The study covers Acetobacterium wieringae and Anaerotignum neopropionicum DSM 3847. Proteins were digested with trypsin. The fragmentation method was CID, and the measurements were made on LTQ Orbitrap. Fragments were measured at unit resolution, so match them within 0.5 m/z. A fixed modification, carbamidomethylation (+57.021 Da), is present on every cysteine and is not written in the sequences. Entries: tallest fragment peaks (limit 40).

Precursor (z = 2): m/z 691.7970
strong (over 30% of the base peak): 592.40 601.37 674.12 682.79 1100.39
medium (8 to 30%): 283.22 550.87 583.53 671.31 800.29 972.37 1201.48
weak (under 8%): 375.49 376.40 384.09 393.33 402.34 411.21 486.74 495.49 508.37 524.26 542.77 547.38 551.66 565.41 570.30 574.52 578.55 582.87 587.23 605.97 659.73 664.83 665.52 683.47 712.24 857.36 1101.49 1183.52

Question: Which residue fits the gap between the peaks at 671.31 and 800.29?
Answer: Gap: 128.98 | Match: glutamate (E) | Residue mass: 129.04

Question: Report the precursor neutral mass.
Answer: Taking the proton mass 1.00728 off the m/z and then multiplying by 2 gives 1381.579 Da.

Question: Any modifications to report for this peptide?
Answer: No.

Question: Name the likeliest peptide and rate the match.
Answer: TAVHDFEGDQTY
Reliability: confident

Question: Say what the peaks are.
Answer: 283.22 (y2); 411.21 (y3); 524.26 (b5); 547.38 (y9-H2O(2+)); 550.87 (b10(2+)); 592.40 (b11-H2O(2+)); 601.37 (b11(2+)); 605.97 (y10(2+)); 671.31 (b6); 682.79 (p-H2O(2+)); 712.24 (y6); 800.29 (b7); 857.36 (b8); 972.37 (b9); 1100.39 (b10); 1101.49 (b10 13C); 1183.52 (b11-H2O); 1201.48 (b11)

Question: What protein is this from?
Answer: Putative cysteine protease YraA (yraA, A0A136WDE8, Anaerotignum neopropionicum), residues 47 to 58.